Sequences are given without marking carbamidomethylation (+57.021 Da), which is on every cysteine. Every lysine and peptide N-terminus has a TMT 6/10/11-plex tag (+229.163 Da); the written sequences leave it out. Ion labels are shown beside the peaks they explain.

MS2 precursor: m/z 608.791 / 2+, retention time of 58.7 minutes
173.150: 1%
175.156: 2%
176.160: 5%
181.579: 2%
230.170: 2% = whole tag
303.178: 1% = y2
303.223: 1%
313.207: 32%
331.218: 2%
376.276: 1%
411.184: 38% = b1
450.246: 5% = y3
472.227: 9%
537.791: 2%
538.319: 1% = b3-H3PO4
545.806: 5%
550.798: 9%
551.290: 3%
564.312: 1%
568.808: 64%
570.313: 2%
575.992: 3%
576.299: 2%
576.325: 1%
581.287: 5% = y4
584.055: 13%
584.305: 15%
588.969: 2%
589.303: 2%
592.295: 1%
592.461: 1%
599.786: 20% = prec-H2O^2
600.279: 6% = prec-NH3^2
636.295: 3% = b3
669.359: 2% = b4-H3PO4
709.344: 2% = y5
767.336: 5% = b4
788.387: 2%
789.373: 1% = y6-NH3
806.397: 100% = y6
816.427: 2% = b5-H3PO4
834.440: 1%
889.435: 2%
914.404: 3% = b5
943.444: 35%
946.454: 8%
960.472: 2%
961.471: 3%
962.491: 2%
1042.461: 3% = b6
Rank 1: T(ph)PQMFQR (0.99)
Elemental formula: C47[13C]4H83N13[15N]O16PS | Calculated monoisotopic mass: 1215.5674 Da | Cleavages seen: 6 of 6 | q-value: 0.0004 | Protein: Inner membrane complex protein 1g, putative (PF3D7_0525800, Q8I3K7) | Species: Plasmodium falciparum | Precursor neutral mass: 1215.567 Da | Order taken from the database: none

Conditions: The sample material stems from Plasmodium falciparum 3D7. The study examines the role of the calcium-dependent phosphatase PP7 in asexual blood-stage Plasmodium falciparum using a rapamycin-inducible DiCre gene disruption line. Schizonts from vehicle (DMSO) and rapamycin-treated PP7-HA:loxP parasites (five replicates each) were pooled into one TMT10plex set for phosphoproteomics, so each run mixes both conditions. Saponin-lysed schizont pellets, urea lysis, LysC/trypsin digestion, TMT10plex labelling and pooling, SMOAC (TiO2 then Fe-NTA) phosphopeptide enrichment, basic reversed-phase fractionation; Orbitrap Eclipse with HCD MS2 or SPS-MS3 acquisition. Sample details: strain: 3D7 DiCre PP7-HA:loxP; material: schizonts (saponin-lysed parasite pellet); medium: RPMI 1640 with Albumax II in human erythrocytes; extract: SMOAC phosphopeptide enrichment, basic reversed-phase fractionation; tmt channels: vehicle (DMSO) vs rapamycin-induced PP7 disruption, 5 each; fraction: fraction 4. Peptides were produced with trypsin as the protease. Instrument used: Orbitrap Eclipse. Fragmentation used: CID.